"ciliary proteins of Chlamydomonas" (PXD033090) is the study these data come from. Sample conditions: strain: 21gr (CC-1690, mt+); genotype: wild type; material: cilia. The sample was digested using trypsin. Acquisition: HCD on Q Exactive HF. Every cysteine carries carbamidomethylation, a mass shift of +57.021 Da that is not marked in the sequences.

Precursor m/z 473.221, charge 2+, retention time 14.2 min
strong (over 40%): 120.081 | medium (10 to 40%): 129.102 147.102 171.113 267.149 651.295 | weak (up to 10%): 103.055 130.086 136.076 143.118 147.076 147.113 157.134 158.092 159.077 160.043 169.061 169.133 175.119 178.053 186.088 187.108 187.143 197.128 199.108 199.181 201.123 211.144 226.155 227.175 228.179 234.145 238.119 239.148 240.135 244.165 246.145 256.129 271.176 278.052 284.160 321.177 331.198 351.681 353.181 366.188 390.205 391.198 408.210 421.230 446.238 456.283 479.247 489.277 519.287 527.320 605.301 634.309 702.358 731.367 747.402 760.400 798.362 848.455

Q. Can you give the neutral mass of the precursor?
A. Using (m/z − 1.00728) × 2, the mass is 944.427 Da.

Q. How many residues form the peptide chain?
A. 9 residues in total.

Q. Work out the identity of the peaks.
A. y1 (147.113) | y2 (234.145) | y3 (321.177) | y4 (408.210) | y5 (479.247) | y7 (651.295) | y8 (798.362) | y1-H2O (129.102) | y1-NH3 (130.086) | a2 (267.149) | int. AS (159.077) | imm. F (120.081)

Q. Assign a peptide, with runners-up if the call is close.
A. FFGDASSSK - very high, 99%

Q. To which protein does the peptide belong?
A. Uncharacterized protein (CHLRE_01g012800v5, A8HPD5), residues 410 to 418.